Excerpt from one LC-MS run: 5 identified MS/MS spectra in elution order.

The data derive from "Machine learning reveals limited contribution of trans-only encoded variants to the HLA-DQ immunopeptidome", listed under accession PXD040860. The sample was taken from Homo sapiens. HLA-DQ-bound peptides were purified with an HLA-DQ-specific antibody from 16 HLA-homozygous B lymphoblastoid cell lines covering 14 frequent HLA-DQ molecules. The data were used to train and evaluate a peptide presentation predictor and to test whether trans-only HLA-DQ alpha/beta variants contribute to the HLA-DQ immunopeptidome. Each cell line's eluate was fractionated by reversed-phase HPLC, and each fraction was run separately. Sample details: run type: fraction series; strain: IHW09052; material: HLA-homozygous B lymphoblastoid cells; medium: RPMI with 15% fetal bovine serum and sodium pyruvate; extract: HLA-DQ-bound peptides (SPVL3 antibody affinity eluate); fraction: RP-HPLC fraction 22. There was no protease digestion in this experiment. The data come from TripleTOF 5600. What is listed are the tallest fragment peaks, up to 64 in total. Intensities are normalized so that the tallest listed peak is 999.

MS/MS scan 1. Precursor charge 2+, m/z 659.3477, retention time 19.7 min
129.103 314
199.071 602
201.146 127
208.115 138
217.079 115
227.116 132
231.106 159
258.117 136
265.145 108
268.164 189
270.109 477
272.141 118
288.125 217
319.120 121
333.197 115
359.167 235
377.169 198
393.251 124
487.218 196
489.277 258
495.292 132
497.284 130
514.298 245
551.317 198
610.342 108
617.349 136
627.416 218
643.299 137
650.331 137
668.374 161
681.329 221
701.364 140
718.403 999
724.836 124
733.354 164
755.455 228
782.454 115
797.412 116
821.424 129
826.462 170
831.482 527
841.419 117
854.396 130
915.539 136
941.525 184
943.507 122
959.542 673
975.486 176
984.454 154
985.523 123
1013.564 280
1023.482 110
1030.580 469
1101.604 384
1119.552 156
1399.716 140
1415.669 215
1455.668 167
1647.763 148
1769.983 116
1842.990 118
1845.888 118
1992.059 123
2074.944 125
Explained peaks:
| m/z | ion |
|---|---|
| 199.071 | b2-H2O |
| 217.079 | b2 |
| 270.109 | b3-H2O |
| 333.197 | y2 |
| 487.218 | b5 |
| 551.317 | y9++ |
| 617.349 | y4 |
| 650.331 | prec-H2O++ |
| 701.364 | y5-NH3 |
| 718.403 | y5 |
| 831.482 | y6 |
| 941.525 | y7-H2O |
| 959.542 | y7 |
| 985.523 | b9 |
| 1013.564 | y8-NH3 |
| 1030.580 | y8 |
| 1101.604 | y9 |
Putative peptide: DTAAQITQRKW (secure)
Calculated monoisotopic mass: 1316.6837 Da
Mass error: -2.2 ppm
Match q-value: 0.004
Organism: Homo sapiens
Stretches of unproven order: D1-T2, Q8-R9, K10-W11

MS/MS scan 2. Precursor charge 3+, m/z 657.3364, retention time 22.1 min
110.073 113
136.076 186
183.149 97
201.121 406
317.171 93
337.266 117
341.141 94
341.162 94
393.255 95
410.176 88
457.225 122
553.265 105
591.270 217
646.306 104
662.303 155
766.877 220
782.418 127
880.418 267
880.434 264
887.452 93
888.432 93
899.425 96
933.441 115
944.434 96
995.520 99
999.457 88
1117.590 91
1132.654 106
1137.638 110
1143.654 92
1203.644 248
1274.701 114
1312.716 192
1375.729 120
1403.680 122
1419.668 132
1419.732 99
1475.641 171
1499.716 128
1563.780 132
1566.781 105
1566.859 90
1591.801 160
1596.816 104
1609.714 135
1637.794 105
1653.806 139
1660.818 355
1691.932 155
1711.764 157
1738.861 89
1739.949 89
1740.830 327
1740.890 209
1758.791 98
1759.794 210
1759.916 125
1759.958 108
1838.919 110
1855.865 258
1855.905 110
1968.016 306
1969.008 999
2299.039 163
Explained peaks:
| m/z | ion |
|---|---|
| 183.149 | a2 |
| 591.270 | y5 |
| 646.306 | y12++ |
| 662.303 | y6 |
| 766.877 | y14++ |
| 880.434 | y16++ |
| 933.441 | y9 |
| 1419.668 | y13 |
| 1660.818 | y15 |
| 1838.919 | y17-H2O |
Putative peptide: LPVQLQRAMAAEAEASRE (probable)
Calculated monoisotopic mass: 1969.0051 Da
Mass error: -9.0 ppm
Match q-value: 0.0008
Organism: Homo sapiens
Stretches of unproven order: L1-P2, R7-M9, A10-E12, E14-E18

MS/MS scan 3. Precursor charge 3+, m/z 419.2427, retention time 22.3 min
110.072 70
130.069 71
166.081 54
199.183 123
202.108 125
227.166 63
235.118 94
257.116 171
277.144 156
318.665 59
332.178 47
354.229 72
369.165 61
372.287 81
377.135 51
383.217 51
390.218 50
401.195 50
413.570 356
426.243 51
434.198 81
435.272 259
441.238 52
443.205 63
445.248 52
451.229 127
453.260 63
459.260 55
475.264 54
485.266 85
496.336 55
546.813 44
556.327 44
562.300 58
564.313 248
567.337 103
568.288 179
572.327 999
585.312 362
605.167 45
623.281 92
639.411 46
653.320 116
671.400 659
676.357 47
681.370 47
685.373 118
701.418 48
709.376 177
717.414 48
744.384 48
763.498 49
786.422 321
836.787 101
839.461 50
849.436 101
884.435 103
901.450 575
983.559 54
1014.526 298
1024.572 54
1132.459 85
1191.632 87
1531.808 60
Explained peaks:
| m/z | ion |
|---|---|
| 110.072 | imm H |
| 413.570 | prec-NH3+++ |
| 435.272 | y3 |
| 451.229 | y7++ |
| 564.313 | y9++ |
| 568.288 | b5-NH3 |
| 572.327 | y4 |
| 671.400 | y5 |
| 786.422 | y6 |
| 884.435 | y7-NH3 |
| 901.450 | y7 |
| 1014.526 | y8 |
Putative peptide: KLIDDVHRLF (secure)
Calculated monoisotopic mass: 1254.7085 Da
Mass error: -1.7 ppm
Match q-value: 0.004
Organism: Homo sapiens
Stretches of unproven order: R8-F10

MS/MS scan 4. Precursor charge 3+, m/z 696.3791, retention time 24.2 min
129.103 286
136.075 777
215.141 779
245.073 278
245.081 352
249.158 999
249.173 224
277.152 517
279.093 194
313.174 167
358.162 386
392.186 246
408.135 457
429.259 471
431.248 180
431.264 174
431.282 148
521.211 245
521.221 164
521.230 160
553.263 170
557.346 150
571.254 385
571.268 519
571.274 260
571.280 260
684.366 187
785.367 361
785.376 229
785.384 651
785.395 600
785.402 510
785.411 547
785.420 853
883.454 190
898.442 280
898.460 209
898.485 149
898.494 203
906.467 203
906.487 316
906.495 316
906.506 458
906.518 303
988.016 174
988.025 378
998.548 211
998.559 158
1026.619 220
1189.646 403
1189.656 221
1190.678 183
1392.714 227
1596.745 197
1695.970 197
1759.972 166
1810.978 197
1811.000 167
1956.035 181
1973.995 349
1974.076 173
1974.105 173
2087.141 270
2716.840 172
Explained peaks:
| m/z | ion |
|---|---|
| 136.075 | imm Y |
| 215.141 | y2 |
| 249.158 | a2 |
| 277.152 | b2 |
| 358.162 | int DEI |
| 392.186 | b3 |
| 521.221 | b4 |
| 571.274 | int PSKEE |
| 785.402 | y7 |
| 898.485 | y8 |
| 1189.646 | b10 |
| 1695.970 | y15 |
| 1810.978 | y16 |
| 1956.035 | y17-H2O |
| 1974.076 | y17 |
Putative peptide: IYDEILQSKVLPSKEEPV (probable)
Calculated monoisotopic mass: 2086.1198 Da
Mass error: -2.1 ppm
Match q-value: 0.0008
Organism: Homo sapiens
Stretches of unproven order: I5-V10, P12-E16, P17-V18

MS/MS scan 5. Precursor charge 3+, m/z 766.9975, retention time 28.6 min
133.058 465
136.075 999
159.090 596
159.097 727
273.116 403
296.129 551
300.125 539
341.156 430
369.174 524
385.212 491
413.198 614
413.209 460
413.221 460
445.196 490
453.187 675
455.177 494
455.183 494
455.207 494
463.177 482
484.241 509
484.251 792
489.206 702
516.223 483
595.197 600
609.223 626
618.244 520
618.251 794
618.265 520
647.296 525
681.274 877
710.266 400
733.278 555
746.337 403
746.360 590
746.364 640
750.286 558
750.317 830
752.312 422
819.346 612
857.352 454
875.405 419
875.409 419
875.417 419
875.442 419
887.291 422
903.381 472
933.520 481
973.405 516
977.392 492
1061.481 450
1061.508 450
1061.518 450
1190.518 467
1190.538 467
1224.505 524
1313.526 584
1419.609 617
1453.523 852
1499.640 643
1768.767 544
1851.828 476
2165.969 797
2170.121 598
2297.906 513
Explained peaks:
| m/z | ion |
|---|---|
| 136.075 | imm Y |
| 159.090 | imm W |
| 296.129 | y2 |
| 463.177 | b4 |
| 647.296 | b6 |
| 733.278 | y6-NH3 |
| 746.364 | b7 |
| 750.317 | y6 |
| 875.417 | b8 |
| 1061.481 | b9 |
| 1190.538 | b10 |
Putative peptide: YPSDIAVEWESSGQPENNYN (probable)
Calculated monoisotopic mass: 2297.9713 Da
Mass error: -0.3 ppm
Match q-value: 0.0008
Organism: Homo sapiens
Stretches of unproven order: Y1-D4, I5-A6, S11-Q14, P15-N18, Y19-N20